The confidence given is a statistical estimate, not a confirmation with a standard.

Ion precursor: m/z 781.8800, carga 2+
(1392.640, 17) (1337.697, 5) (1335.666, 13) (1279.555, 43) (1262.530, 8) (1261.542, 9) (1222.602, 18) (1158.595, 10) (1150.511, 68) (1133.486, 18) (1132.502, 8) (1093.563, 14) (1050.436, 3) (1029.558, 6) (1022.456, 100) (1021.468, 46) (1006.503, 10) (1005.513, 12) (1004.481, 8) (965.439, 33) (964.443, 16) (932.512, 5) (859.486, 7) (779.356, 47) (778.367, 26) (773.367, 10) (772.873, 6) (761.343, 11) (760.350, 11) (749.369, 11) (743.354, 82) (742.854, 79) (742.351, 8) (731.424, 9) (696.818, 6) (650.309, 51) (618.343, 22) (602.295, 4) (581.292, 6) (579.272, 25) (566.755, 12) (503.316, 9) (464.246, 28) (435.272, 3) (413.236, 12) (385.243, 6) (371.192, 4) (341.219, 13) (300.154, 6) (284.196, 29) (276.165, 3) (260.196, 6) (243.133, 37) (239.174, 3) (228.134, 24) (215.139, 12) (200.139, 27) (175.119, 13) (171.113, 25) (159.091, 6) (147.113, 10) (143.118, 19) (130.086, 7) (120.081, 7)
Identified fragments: 1150.511 is y10; 650.309 is y6; 1021.468 is y9; 1279.555 is y11; 243.133 is int. LE; 284.196 is b3; 464.246 is y4; 778.367 is y7; 171.113 is b2; 579.272 is y5; 143.118 is a2; 1133.486 is y10-NH3; 1392.640 is y12; 964.443 is y8; 175.119 is y1; 413.236 is b4; 566.755 is y10-H2O++; 215.139 is int. LE-CO; 760.350 is y7-H2O; 761.343 is y7-NH3; 773.367 is parent-NH3++; 1261.542 is y11-H2O; 1262.530 is y11-NH3; 1132.502 is y10-H2O; 385.243 is a4; 772.873 is parent-H2O++; 581.292 is b6-H2O; 696.818 is y12++; 159.091 is imm W; 276.165 is y2
Ranked matches:
1. GILEQ[Deamidated]GWQADSTTR [75%]
2. GILEQGWQ[Deamidated]ADSTTR [25%]
Protein's organism: Homo sapiens
Neutral mass: 1561.745 Da

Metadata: The sample was taken from Homo sapiens. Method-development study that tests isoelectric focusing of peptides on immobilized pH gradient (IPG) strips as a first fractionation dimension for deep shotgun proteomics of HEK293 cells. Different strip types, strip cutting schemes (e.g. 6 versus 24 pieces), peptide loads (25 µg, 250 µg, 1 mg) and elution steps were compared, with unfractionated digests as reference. Protease: trypsin. The method of fragmentation was HCD.